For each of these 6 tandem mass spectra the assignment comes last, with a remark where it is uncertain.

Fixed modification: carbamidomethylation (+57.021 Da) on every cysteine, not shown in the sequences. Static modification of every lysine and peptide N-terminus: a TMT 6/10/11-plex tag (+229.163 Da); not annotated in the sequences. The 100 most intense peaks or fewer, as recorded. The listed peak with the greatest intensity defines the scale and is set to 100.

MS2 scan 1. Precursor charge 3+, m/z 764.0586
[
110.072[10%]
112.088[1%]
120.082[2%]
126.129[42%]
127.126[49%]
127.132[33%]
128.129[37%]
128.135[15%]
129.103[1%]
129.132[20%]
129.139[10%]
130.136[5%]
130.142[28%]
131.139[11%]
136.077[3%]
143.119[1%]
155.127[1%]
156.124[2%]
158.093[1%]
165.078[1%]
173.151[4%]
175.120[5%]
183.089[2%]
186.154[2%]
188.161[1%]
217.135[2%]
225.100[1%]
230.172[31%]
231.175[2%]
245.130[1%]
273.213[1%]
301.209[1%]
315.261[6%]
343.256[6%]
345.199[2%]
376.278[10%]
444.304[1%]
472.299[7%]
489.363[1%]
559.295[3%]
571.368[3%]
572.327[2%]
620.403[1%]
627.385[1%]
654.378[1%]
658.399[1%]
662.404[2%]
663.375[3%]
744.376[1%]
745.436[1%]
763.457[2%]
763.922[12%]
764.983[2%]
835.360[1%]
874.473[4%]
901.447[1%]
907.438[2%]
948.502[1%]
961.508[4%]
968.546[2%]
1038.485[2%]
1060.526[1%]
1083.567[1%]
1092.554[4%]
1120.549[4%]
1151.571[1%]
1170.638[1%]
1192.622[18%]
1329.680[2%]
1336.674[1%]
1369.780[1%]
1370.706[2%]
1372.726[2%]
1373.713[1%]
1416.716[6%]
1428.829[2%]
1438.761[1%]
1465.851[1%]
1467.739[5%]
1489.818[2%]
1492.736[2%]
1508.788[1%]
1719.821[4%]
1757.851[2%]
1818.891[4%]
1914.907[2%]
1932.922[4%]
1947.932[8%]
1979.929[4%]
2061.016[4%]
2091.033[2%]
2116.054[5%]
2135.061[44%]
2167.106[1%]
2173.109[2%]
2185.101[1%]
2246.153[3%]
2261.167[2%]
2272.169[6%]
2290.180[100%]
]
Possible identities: no reliable match

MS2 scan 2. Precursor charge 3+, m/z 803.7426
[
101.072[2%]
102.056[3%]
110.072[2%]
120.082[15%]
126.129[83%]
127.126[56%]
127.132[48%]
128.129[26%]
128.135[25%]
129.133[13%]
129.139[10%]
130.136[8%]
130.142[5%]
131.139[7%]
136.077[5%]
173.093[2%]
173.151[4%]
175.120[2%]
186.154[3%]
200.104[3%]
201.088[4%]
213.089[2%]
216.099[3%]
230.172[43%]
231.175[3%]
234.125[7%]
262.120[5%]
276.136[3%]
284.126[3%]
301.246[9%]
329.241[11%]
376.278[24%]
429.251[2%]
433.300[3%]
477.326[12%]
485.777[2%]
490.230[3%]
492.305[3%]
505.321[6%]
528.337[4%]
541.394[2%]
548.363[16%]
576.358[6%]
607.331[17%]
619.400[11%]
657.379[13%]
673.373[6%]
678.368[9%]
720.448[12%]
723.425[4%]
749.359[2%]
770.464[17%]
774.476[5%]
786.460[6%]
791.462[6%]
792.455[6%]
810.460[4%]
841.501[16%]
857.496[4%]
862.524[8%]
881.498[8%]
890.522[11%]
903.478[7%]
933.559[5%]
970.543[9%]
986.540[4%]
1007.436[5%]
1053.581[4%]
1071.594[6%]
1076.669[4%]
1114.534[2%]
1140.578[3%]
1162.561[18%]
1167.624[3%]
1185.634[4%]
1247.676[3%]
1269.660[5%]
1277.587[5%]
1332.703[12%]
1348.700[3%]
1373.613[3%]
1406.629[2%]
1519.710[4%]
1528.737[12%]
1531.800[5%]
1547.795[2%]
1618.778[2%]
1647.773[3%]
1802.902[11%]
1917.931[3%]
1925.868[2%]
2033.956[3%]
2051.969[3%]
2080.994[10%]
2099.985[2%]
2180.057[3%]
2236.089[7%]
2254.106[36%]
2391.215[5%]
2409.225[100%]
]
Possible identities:
1) VYDALVLEDSGDASFAEK + a sodium ion in place of a proton (+21.982 Da) (site open) [good, 90%]
Identified fragments: 102.056 = imm(E), 120.082 = imm(F), 126.129 = tag reporter, 127.126 = tag reporter, 127.132 = tag reporter, 128.129 = tag reporter, 128.135 = tag reporter, 129.133 = tag reporter, 129.139 = tag reporter, 130.136 = tag reporter, 130.142 = tag reporter, 131.139 = tag reporter, 136.077 = imm(Y), 230.172 = whole tag, 231.175 = whole tag iso1, 301.246 = a1, 329.241 = b1, 376.278 = y1, 492.305 = b2, 505.321 = y2, 576.358 = y3, 607.331 = b3, 678.368 = b4, 723.425 = y4, 792.455 = y5-H2O, 810.460 = y5, 862.524 = a6, 881.498 = y6, 890.522 = b6, 1162.561 = y9, 1247.676 = b9, 1277.587 = y10, 1406.629 = y11, 1519.710 = y12, 1528.737 = b12, 1618.778 = y13, 1802.902 = y15, 1917.931 = y16, 2033.956 = b17, 2080.994 = y17, 2409.225 = parent

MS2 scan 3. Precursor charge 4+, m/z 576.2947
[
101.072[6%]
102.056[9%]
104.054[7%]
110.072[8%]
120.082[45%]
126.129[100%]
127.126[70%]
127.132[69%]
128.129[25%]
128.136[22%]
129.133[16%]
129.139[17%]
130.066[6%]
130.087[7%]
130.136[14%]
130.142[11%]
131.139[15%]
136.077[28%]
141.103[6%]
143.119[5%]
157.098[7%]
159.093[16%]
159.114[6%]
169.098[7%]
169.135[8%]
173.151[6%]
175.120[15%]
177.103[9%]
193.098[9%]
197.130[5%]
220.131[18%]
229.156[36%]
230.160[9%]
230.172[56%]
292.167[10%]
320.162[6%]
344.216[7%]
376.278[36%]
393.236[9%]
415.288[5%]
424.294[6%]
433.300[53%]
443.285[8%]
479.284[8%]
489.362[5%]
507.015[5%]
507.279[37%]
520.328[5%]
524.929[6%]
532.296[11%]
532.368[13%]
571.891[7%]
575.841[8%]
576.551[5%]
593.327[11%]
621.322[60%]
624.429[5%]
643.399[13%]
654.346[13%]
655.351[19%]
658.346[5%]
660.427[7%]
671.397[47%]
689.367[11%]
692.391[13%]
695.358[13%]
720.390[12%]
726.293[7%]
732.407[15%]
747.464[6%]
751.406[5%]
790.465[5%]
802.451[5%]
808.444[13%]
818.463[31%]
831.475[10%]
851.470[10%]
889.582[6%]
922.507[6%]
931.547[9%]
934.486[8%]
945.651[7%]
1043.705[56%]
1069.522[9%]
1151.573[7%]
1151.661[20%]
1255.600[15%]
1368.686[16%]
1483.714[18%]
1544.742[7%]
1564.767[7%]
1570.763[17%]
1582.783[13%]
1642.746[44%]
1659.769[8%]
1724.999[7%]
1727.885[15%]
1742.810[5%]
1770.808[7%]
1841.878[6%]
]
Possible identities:
1) YNNVVDIWGAAGDQVGK with a calcium ion in place of two protons (+37.947 Da) (unlocalised) [good, 90%]
Identified fragments: 101.072 = imm(Q), 126.129 = tag reporter, 127.126 = tag reporter, 127.132 = tag reporter, 128.129 = tag reporter, 128.136 = tag reporter, 129.133 = tag reporter, 129.139 = tag reporter, 130.136 = tag reporter, 130.142 = tag reporter, 131.139 = tag reporter, 136.077 = imm(Y), 159.093 = imm(W), 230.172 = whole tag, 376.278 = y1, 393.236 = b1, 415.288 = y2-H2O, 433.300 = y2, 479.284 = a2, 507.279 = b2, 532.368 = y3, 593.327 = a3, 621.322 = b3, 643.399 = y4-NH3, 660.427 = y4, 720.390 = b4, 934.486 = b6, 1069.522 = y9, 1255.600 = y10, 1368.686 = y11, 1483.714 = y12, 1564.767 = y13-H2O, 1582.783 = y13, 1642.746 = b13, 1742.810 = a14, 1770.808 = b14

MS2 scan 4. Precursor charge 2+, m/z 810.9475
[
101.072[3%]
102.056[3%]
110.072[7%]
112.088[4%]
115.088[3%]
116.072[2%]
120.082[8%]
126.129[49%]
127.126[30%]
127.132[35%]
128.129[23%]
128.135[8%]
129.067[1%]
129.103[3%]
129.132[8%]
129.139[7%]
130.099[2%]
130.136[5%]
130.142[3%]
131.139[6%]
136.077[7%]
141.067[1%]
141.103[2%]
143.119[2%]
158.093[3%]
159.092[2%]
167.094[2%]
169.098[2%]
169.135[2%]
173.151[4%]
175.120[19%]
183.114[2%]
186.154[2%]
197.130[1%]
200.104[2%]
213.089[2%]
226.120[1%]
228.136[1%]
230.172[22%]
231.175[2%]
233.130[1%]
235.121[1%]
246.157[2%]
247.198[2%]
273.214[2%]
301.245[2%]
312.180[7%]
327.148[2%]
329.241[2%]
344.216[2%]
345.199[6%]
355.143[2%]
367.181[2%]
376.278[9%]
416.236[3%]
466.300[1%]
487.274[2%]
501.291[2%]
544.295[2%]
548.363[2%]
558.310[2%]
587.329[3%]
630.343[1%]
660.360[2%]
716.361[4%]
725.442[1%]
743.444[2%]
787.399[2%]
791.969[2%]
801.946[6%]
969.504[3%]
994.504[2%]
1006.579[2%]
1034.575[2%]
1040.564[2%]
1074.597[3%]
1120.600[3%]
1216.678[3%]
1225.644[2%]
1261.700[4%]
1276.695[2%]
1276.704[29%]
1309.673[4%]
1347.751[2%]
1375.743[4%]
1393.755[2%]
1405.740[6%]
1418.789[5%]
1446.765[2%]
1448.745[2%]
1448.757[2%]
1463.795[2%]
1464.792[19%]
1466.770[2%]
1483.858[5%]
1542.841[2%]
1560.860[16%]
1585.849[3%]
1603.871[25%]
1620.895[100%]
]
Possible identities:
1) DAAGILLEINNAR + a sodium ion in place of a proton (+21.982 Da) (site open) [tentative, 40%]
2) something unlisted [tentative, 60%]
Identified fragments: 112.088 = imm(R-NH3), 126.129 = tag reporter, 127.126 = tag reporter, 127.132 = tag reporter, 128.129 = tag reporter, 128.135 = tag reporter, 129.132 = tag reporter, 129.139 = tag reporter, 130.136 = tag reporter, 130.142 = tag reporter, 131.139 = tag reporter, 158.093 = y1-NH3, 175.120 = y1, 230.172 = whole tag, 231.175 = whole tag iso1, 246.157 = y2, 345.199 = b1, 416.236 = b2, 487.274 = b3, 544.295 = b4, 587.329 = y5, 630.343 = y12-NH3²⁺, 801.946 = parent-H2O²⁺, 1006.579 = a8, 1034.575 = b8, 1261.700 = b10, 1276.695 = y12, 1347.751 = a11, 1375.743 = b11, 1620.895 = parent

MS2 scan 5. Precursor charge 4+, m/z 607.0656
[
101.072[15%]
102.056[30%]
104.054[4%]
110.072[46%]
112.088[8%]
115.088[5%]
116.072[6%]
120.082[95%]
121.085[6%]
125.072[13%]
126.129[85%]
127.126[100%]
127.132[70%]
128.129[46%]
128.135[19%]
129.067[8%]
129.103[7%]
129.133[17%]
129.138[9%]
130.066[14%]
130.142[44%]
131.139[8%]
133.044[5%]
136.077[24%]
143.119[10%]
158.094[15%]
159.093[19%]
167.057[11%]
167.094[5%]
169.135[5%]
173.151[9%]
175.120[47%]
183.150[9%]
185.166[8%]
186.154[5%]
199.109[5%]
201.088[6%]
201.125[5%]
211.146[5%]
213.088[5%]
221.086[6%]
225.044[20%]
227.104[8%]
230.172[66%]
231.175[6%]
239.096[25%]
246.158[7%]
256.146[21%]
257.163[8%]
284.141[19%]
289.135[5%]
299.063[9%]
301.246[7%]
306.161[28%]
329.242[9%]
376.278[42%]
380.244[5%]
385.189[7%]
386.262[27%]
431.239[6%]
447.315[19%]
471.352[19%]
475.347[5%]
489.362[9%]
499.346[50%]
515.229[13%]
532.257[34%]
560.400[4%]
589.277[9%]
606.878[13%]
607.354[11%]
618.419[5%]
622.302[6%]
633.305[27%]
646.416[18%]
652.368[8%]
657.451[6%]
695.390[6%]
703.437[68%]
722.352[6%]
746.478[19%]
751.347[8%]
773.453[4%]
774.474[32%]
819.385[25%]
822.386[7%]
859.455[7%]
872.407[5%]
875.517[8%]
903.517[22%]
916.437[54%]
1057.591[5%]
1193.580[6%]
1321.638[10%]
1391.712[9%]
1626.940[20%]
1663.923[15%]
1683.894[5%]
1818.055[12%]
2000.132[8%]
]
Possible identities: unknown

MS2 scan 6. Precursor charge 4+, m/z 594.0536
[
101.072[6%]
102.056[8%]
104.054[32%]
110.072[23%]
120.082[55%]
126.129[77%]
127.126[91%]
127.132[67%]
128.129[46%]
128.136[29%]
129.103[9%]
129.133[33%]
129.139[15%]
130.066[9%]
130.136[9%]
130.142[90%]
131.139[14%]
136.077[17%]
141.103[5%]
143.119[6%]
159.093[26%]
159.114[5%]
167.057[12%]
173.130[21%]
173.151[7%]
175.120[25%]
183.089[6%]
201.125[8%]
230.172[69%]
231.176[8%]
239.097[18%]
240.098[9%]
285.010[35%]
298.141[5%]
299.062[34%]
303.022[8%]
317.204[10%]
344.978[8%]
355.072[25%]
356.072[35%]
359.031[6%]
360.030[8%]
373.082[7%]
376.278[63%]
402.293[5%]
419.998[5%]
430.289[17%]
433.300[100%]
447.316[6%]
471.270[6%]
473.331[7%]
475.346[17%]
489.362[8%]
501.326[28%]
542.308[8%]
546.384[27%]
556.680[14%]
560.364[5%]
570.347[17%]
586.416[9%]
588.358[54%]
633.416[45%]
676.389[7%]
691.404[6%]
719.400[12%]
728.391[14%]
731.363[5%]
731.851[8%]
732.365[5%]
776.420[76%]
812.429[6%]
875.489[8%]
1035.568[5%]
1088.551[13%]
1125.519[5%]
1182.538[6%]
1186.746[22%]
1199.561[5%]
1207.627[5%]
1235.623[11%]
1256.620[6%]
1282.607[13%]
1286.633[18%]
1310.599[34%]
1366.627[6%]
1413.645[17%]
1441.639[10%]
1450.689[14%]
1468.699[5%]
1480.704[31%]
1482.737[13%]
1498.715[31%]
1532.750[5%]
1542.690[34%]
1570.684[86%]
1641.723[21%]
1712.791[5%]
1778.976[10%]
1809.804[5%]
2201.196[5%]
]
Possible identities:
1) SLASMGVPDGQMEAVSLGK, carrying a calcium ion in place of two protons (+37.947 Da) at an undetermined site [good, 90%]
Identified fragments: 101.072 = imm(Q), 102.056 = imm(E), 104.054 = imm(M), 126.129 = tag reporter, 127.126 = tag reporter, 127.132 = tag reporter, 128.129 = tag reporter, 128.136 = tag reporter, 129.133 = tag reporter, 129.139 = tag reporter, 130.136 = tag reporter, 130.142 = tag reporter, 131.139 = tag reporter, 173.130 = int. SL-CO, 201.125 = int. SL, 230.172 = whole tag, 231.176 = whole tag iso1, 317.204 = b1, 376.278 = y1, 402.293 = a2, 430.289 = b2, 433.300 = y2, 473.331 = a3, 501.326 = b3, 546.384 = y3, 560.364 = a4, 570.347 = b4-H2O, 588.358 = b4, 633.416 = y4, 691.404 = a5, 719.400 = b5, 776.420 = b6, 875.489 = b7, 1125.519 = b9, 1182.538 = b10, 1282.607 = a11, 1310.599 = b11, 1413.645 = a12, 1441.639 = b12, 1480.704 = y12-H2O, 1498.715 = y12, 1542.690 = a13, 1570.684 = b13, 1641.723 = b14, 1809.804 = b16-H2O

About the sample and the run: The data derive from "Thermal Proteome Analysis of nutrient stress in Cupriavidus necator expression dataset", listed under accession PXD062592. The analysed material came from Cupriavidus necator H16. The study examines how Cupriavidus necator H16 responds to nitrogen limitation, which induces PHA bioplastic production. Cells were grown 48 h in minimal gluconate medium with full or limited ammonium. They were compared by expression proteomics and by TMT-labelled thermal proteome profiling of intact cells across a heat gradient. The protease here was trypsin. The instrument used was Q Exactive. Charge deconvolution was applied to those fragments whose charge was readable.